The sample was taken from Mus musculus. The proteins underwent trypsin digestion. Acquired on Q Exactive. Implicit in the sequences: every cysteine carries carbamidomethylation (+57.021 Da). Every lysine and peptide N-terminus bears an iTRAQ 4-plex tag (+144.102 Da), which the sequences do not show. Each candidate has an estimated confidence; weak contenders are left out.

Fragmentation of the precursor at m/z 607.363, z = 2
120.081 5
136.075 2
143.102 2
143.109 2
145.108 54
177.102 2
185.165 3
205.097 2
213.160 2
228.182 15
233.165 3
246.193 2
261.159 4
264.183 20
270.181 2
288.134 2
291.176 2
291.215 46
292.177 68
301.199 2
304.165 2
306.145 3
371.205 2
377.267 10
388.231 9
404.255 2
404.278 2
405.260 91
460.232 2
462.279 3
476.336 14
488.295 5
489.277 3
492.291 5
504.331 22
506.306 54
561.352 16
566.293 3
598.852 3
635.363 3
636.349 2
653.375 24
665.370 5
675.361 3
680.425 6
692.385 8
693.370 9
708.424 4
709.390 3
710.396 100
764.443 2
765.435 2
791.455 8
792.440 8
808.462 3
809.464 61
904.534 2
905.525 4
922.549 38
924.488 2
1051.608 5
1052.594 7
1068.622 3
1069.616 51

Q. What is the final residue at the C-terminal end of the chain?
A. Residue: lysine (K).

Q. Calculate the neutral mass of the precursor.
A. 1212.711 Da, from (m/z − 1.00728) × 2.

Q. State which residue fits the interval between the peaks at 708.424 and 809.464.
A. Spacing 101.040 -> threonine (T), residue mass 101.048.

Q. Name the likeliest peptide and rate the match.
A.
1. FLVGFTNK | 99%

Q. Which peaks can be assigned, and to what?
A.
immonium F	120.081
tag ion	145.108
internal GF-CO	177.102
internal LV-CO	185.165
internal GF	205.097
internal LV	213.160
a1	264.183
internal LVG	270.181
internal GFT-H2O	288.134
y1	291.215
b1	292.177
internal VGF	304.165
internal GFT	306.145
a2	377.267
y2-NH3	388.231
b2	405.260
a3	476.336
y3-H2O	488.295
y3-NH3	489.277
b3	504.331
y3	506.306
b4	561.352
precursor-NH3(2+)	598.852
y4-H2O	635.363
y4-NH3	636.349
y4	653.375
a5	680.425
y5-H2O	692.385
y5-NH3	693.370
b5	708.424
y5	710.396
b6-H2O	791.455
y6-NH3	792.440
b6	809.464
y7-H2O	904.534
y7-NH3	905.525
y7	922.549

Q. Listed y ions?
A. y1, y3, y4, y5 and y7.

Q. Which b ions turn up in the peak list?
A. b1, b2, b3, b4, b5 and b6.